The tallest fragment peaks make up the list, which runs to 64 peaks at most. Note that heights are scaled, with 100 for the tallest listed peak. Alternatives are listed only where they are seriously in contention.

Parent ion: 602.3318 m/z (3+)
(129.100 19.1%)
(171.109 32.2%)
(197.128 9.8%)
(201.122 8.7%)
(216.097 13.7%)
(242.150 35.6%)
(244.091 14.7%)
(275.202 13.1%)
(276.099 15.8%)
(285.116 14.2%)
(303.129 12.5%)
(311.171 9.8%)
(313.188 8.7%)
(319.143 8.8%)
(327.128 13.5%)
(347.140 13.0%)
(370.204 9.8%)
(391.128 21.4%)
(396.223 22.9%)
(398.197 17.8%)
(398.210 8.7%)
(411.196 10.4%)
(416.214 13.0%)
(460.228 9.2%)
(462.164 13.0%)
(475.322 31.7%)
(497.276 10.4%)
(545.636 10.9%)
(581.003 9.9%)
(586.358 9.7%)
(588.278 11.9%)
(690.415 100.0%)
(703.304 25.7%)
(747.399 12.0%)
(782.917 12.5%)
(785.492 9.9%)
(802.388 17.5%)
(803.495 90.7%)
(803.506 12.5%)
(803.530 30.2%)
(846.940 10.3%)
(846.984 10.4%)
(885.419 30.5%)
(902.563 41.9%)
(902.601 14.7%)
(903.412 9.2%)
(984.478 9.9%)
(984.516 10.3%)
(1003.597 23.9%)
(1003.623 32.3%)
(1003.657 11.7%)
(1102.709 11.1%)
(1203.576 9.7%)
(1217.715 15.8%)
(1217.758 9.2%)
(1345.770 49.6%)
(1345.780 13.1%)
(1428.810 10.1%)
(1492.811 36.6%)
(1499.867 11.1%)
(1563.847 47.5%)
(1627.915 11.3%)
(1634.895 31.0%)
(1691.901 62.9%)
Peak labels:
| m/z | ion |
|---|---|
| 475.322 | y4 |
| 690.415 | y6 +SQ |
| 803.495 | y7 +L |
| 902.563 | y8 +V |
| 1003.623 | y9 +T |
| 1217.715 | y11 +DV |
| 1345.770 | y13 +GA |
| 1492.811 | y14 +M[+15.9949] |
| 1563.847 | y15 +A |
| 1634.895 | y16 +A |
| 1691.901 | y17 +G |
| 171.109 | b2 +LG |
| 242.150 | b3 +A |
| 313.188 | b4 +A |
| 460.228 | b5 +M[+15.9949] |
| 588.278 | b7 +GA |
| 703.304 | b8 +D |
| 802.388 | b9 +V |
| 903.412 | b10 +T |
| 586.358 | y5-NH3 |
| 785.492 | y7-H2O |
| 1428.810 | y14-CH4SO |
| 396.223 | b5-CH4SO |
| 885.419 | b10-H2O |
| 984.478 | b11-H2O |
| 581.003 | precursor-CH4SO 3+ |
| 201.122 | internal VT |
| 216.097 | internal SQ |
| 244.091 | internal GAD |
| 276.099 | internal AM[+15.9949]G |
| 303.129 | internal SQS |
| 347.140 | internal GAAM[+15.9949] |
| 391.128 | internal M[+15.9949]GAD |
| 416.214 | internal LSQS |
Possible sequences: {"LGAAM[+15.9949]GADVTVLSQSLKK": 0.99}
Modifications: oxidation on M5
Explained intensity: 70%
Bond coverage: 12 of 17
Order not shown by the fragments: G6-A7, S13-Q14, S15-K18

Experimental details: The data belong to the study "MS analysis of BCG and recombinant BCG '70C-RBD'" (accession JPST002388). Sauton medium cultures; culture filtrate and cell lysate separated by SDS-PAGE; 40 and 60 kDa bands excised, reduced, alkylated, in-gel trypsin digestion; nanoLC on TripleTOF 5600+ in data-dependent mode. Recorded for this sample: organism: Mycobacterium bovis BCG; medium: Sauton medium; extract: SDS-PAGE gel band, in-gel trypsin digest. Proteins were subjected to digestion with trypsin. For these measurements the instrument was TripleTOF 5600.